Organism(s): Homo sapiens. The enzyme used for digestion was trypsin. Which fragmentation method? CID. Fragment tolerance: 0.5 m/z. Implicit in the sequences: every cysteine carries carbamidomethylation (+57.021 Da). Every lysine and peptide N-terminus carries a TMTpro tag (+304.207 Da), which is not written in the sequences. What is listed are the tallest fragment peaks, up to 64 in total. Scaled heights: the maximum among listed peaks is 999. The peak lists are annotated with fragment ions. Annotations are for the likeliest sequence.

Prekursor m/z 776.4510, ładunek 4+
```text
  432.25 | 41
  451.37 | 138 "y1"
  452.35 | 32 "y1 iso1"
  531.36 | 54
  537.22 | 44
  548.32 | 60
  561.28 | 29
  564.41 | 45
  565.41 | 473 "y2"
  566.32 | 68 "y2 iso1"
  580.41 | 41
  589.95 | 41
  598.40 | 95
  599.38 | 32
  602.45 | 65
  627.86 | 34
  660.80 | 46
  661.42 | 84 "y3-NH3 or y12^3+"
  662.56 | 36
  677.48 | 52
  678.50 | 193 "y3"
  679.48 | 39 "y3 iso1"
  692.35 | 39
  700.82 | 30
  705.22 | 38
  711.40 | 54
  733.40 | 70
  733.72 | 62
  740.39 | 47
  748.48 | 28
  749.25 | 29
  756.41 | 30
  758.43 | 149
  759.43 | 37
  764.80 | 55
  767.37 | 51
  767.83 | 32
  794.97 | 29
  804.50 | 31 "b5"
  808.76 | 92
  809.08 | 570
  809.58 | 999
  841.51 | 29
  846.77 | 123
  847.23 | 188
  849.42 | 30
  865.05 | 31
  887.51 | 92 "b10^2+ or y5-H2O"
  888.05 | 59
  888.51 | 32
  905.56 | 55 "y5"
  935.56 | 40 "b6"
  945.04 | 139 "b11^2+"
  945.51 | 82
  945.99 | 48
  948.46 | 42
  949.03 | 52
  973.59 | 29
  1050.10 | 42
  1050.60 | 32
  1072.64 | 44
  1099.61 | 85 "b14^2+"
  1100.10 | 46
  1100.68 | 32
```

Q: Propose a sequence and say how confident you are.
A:
#1 TVGEIMWGYKDPLVNLINK: very high, 99%